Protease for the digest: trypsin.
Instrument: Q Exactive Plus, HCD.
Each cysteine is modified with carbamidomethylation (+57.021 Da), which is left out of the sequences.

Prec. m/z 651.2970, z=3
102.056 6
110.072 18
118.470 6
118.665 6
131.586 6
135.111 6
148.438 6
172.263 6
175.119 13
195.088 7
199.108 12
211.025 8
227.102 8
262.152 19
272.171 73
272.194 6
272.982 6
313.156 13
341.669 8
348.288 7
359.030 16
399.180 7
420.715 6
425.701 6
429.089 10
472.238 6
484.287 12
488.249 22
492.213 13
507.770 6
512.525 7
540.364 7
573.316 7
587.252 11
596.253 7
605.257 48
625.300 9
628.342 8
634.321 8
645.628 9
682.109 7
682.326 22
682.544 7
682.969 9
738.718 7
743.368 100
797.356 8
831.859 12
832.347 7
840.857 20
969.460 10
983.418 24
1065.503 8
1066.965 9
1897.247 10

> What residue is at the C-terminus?
Arginine, written R.

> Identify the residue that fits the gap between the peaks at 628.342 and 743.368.
For a gap of 115.026, the match is aspartate (D), with residue mass 115.027.

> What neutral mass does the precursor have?
Applying (m/z − 1.00728) × 3 yields 1950.869 Da.

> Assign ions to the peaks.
[(175.119, "y1+"), (272.171, "y2+"), (488.249, "y4+"), (625.300, "y5+"), (313.156, "y5++"), (682.326, "y6+"), (341.669, "y6++"), (797.356, "y7+"), (399.180, "y7++"), (983.418, "y9+"), (492.213, "y9++"), (605.257, "y11++"), (484.287, "b4+"), (628.342, "b6+"), (743.368, "b7+"), (420.715, "b8++"), (969.460, "b9+"), (840.857, "b16++"), (596.253, "y11-H2O++"), (262.152, "b5-H2O++"), (831.859, "b16-H2O++"), (832.347, "b16-NH3++"), (645.628, "p-NH3+++"), (195.088, "internal-GH"), (199.108, "internal-PE-CO"), (227.102, "internal-PE"), (102.056, "imm E"), (110.072, "imm H")]

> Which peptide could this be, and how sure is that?
RVVEGSDPEGEDGHSEPR
ID confidence: very high

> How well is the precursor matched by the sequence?
Calculated m/z: 651.2962; error: +1.2 ppm.

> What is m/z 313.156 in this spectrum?
The signal at m/z 313.156 is annotated y5++: the last 5 residues (HSEPR), charge 2+.

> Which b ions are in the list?
b4, b6, b7, b8, b9 and b16.